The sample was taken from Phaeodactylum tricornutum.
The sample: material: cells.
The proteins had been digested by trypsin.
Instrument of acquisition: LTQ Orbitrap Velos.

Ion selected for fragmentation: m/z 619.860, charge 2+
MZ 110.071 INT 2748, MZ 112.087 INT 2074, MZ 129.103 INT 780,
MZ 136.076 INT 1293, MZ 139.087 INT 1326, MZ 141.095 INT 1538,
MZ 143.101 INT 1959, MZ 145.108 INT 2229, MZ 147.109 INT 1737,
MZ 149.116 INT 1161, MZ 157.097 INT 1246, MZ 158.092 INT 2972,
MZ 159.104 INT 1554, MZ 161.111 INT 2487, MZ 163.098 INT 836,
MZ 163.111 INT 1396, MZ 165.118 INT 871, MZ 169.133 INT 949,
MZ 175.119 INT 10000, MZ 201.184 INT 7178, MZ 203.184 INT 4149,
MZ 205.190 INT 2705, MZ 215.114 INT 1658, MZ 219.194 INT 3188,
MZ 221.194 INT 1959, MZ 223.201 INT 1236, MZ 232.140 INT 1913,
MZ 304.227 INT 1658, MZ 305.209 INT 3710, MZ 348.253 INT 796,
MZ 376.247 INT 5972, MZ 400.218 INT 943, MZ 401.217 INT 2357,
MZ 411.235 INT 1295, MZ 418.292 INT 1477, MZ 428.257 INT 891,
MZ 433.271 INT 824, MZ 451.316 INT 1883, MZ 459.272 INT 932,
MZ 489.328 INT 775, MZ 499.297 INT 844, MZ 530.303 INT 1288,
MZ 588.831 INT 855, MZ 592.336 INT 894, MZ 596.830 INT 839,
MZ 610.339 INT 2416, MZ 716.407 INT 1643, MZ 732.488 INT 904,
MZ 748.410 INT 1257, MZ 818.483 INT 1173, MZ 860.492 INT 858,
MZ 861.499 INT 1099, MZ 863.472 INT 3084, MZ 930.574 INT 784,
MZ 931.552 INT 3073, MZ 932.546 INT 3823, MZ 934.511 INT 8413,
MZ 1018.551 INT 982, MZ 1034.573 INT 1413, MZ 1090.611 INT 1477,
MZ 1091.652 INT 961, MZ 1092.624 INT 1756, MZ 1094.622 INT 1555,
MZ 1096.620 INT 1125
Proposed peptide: [+304.2054]-AFSVANIGR
Estimated confidence: 0.99
Could also be: none in contention
Modified residues: an iTRAQ 8-plex tag on the N-terminus | Chemical formula: C48[13C]7H91N16[15N]O15 | Bond coverage: 7 of 8 | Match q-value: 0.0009 | Protein match: Bms1-type G domain-containing protein (PTTT1_LOCUS2805, A0A8J9SMQ5) | Residues: 43-51 | Organism: Phaeodactylum tricornutum | Precursor neutral mass: 1237.705 Da | Order not shown by the fragments: N6-I7
Fragment ions:
R-NH3 immonium	112.09
y1-NH3	158.09
y1	175.12
y2-NH3	215.11
y2	232.14
a1	348.25
b1	376.25
y4	459.27
y5	530.30
b3-H2O	592.34
b3	610.34
y7	716.41
y8	863.47